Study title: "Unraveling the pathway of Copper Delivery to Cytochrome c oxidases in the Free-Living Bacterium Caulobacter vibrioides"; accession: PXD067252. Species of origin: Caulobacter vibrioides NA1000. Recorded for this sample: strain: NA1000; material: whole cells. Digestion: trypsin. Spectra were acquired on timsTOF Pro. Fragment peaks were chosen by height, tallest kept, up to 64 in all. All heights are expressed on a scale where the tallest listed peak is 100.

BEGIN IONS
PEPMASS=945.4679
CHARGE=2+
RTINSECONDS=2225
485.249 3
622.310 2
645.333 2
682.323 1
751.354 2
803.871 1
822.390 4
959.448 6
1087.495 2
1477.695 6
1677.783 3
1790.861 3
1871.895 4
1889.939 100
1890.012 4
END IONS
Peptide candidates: {"VLAENYLQHAEHYFR": "confident"}
Mods: none
Matched intensity: 94%
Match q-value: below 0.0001
Protein match: DUF4167 domain-containing protein (CCNA_00920, A0A0H3C6N5)
Protein positions: 67-81
Stretches of unproven order: Y6-L7, Y13-R15
Fragment matches: 1889.939 precursor, 959.448 y7, 1477.695 y11, 822.390 y6, 1677.783 y13, 485.249 y3, 1790.861 y14, 622.310 y4, 1087.495 y8, 751.354 y5, 803.871 y12++, 682.323 y10++